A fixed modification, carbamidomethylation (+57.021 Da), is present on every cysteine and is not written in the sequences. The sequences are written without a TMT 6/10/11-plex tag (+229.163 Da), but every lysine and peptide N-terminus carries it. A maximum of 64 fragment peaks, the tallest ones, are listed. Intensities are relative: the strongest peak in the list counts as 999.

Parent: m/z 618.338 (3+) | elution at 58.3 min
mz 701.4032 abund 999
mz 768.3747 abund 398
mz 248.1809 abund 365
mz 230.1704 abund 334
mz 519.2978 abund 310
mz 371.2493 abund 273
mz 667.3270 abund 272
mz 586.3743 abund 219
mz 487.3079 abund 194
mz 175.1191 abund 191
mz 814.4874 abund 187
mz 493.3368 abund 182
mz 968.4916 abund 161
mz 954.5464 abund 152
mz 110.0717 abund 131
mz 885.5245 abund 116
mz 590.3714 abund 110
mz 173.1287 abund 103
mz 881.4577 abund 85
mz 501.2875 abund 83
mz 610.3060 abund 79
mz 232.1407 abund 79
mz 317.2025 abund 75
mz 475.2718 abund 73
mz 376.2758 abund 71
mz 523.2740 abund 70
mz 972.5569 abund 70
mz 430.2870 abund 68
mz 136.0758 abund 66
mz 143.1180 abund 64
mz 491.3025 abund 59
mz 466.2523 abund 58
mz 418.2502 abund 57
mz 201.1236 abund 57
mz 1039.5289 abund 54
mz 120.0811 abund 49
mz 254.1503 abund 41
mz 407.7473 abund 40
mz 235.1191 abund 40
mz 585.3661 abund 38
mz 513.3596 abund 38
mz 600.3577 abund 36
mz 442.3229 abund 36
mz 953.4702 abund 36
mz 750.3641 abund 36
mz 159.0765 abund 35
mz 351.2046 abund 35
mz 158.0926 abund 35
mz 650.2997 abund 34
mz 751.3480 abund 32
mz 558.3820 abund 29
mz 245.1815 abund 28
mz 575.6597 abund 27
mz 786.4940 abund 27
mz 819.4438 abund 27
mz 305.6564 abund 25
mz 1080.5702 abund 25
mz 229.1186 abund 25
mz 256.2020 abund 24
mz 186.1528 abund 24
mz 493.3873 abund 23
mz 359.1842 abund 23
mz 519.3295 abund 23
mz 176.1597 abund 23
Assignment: SLGVDLASLTGSGPHGR [0.99]
Modifications: only the fixed ones | Chemical formula: C76[13C]4H134N23[15N]O26 | Bonds covered: 15 of 16 | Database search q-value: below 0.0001 | From protein: Dihydrolipoamide acetyltransferase component of pyruvate dehydrogenase complex (Synpcc7942_1068, Q31PC1) | Observed mass: 1851.992 Da
Identified fragments:
mz 701.4032 abund 999 [b_5]
mz 768.3747 abund 398 [y_8]
mz 248.1809 abund 365 [?]
mz 230.1704 abund 334 [tag ion]
mz 519.2978 abund 310 [?]
mz 371.2493 abund 273 [?]
mz 667.3270 abund 272 [y_7]
mz 586.3743 abund 219 [b_4]
mz 487.3079 abund 194 [b_3]
mz 175.1191 abund 191 [y_1]
mz 814.4874 abund 187 [b_6]
mz 493.3368 abund 182 [?]
mz 968.4916 abund 161 [y_10]
mz 954.5464 abund 152 [b_8-H2O]
mz 110.0717 abund 131 [H immonium]
mz 885.5245 abund 116 [b_7]
mz 590.3714 abund 110 [?]
mz 173.1287 abund 103 [int. SL-CO]
mz 881.4577 abund 85 [y_9]
mz 501.2875 abund 83 [?]
mz 610.3060 abund 79 [y_6]
mz 232.1407 abund 79 [y_2]
mz 317.2025 abund 75 [b_1]
mz 475.2718 abund 73 [?]
mz 376.2758 abund 71 [?]
mz 523.2740 abund 70 [y_5]
mz 972.5569 abund 70 [b_8]
mz 430.2870 abund 68 [b_2]
mz 136.0758 abund 66 [?]
mz 143.1180 abund 64 [?]
mz 491.3025 abund 59 [?]
mz 466.2523 abund 58 [y_4]
mz 418.2502 abund 57 [?]
mz 201.1236 abund 57 [int. SL]
mz 1039.5289 abund 54 [y_11]
mz 120.0811 abund 49 [?]
mz 254.1503 abund 41 [?]
mz 407.7473 abund 40 [?]
mz 235.1191 abund 40 [int. PH]
mz 585.3661 abund 38 [?]
mz 513.3596 abund 38 [?]
mz 600.3577 abund 36 [?]
mz 442.3229 abund 36 [?]
mz 953.4702 abund 36 [?]
mz 750.3641 abund 36 [y_8-H2O]
mz 159.0765 abund 35 [int. AS]
mz 351.2046 abund 35 [?]
mz 158.0926 abund 35 [y_1-NH3]
mz 650.2997 abund 34 [y_7-NH3]
mz 751.3480 abund 32 [y_8-NH3]
mz 558.3820 abund 29 [a_4]
mz 245.1815 abund 28 [?]
mz 575.6597 abund 27 [?]
mz 786.4940 abund 27 [a_6]
mz 819.4438 abund 27 [?]
mz 305.6564 abund 25 [y_6 2+]
mz 1080.5702 abund 25 [?]
mz 229.1186 abund 25 [int. DL]
mz 256.2020 abund 24 [?]
mz 186.1528 abund 24 [?]
mz 493.3873 abund 23 [?]
mz 359.1842 abund 23 [?]
mz 519.3295 abund 23 [?]
mz 176.1597 abund 23 [?]

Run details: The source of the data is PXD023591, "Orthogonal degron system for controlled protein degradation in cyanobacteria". The origin of the sample is Synechococcus elongatus PCC 7942 = FACHB-805. Recorded for this sample: strain: PCC 7942; method: TMT labelling, nanoLC-MS/MS Q Exactive HF-X, HCD DDA; mixed conditions: uninduced, 2 h induced, 4 h induced degron system (3 replicates each). Protein cleavage by trypsin.